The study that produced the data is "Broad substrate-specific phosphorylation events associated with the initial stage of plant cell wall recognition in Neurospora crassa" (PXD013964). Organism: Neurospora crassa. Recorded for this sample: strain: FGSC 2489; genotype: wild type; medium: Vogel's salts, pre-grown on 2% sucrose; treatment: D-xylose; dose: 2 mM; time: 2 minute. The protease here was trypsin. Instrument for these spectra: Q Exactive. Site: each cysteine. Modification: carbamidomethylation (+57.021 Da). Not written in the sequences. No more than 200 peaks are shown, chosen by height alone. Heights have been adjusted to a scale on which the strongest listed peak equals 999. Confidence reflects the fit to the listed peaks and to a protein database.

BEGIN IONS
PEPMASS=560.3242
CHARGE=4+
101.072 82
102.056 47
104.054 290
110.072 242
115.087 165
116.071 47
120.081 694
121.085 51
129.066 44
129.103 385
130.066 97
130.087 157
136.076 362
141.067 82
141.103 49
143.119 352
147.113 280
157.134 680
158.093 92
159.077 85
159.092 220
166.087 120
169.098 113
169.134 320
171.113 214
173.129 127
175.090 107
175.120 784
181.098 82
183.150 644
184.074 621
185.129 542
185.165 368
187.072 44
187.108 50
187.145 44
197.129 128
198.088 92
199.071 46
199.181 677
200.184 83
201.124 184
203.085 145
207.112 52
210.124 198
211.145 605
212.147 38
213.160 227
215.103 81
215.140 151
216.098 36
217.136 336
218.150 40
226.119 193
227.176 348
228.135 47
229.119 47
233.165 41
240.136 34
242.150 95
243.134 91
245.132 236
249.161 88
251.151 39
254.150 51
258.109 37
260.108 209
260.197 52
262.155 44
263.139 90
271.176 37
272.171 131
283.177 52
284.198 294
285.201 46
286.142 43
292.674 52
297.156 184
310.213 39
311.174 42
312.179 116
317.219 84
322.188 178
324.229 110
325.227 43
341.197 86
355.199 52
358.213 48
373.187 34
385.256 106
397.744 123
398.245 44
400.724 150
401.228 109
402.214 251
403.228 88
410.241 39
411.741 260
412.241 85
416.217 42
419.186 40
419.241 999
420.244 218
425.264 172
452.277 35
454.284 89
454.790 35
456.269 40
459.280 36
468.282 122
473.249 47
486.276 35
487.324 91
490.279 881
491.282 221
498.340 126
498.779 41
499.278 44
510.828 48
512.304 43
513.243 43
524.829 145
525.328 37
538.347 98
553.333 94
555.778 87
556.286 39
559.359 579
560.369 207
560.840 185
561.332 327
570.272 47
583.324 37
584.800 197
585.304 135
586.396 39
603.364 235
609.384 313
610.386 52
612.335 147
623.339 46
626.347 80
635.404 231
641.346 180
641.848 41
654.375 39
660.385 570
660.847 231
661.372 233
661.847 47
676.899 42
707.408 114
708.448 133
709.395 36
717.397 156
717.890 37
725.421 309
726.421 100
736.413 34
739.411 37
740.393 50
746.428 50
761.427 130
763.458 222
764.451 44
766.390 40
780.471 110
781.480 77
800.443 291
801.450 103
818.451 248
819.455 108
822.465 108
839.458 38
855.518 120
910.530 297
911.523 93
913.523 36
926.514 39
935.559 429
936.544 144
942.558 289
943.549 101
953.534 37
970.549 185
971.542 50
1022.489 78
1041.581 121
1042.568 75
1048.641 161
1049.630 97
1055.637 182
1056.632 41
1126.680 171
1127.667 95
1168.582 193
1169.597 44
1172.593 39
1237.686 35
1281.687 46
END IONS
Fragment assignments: internal AG-28 101.072 | Imm-M 104.054 | Imm-F 120.081 | Imm-F isotope 121.085 | internal AG 129.066 | internal GT-18 141.067 | internal AP-28 141.103 | internal GL-28 143.119 | internal LA-28 157.134 | y1-17 158.093 | internal GT 159.077 | internal AP 169.098 | internal PV-28 169.134 | internal GL 171.113 | internal MA-28 175.090 | y1 175.120 | a2 183.150 | internal LA 185.129 | internal PV 197.129 | internal GTG-18 198.088 | internal LI-28 199.181 | internal LI-28 isotope 200.184 | internal MA 203.085 | y3^2+ 210.124 | b2 211.145 | b2 isotope 212.147 | internal GTG 216.098 | internal IM-28 217.136 | internal LI 227.176 | internal GLG 228.135 | internal AGL 242.150 | internal IM 245.132 | internal MAG 260.108 | b3 310.213 | y2 322.188 | internal PLI 324.229 | internal PVK 325.227 | y8-18^2+ 400.724 | y3-18 401.228 | y3-17 402.214 | b8-17^2+ 403.228 | b8^2+ 411.741 | b8^2+ isotope 412.241 | internal KDTA 416.217 | y3 419.241 | y3 isotope 420.244 | b9-18^2+ 459.280 | b9^2+ 468.282 | y4-17 473.249 | y10-17^2+ 486.276 | y4 490.279 | y4 isotope 491.282 | b10^2+ 524.829 | b10^2+ isotope 525.328 | b5 553.333 | y5 603.364 | internal PVKDTA 612.335 | y6 660.385 | b7-18 707.408 | b7 725.421 | b7 isotope 726.421 | y7 761.427 | y8-18 800.443 | y8-18 isotope 801.450 | y8 818.451 | y8 isotope 819.455 | b8 822.465 | b19^2+ 910.530 | y9-18 913.523 | b9 935.559 | y10-18 970.549 | y11-18 1041.581 | y11-17 1042.568 | b10 1048.641
Proposed peptide: LPVKDTAPLIMAGLGTGLAPFR
Certainty: secure
Modified residues: none
Formula: C103H172N26O27S
Calculated mass: 2237.2606 Da
Share of listed intensity explained: 54%
Neutral mass: 2237.268 Da
Residues whose order the peaks leave open: L1-P2, K4-D5, T6-A7, M11-L14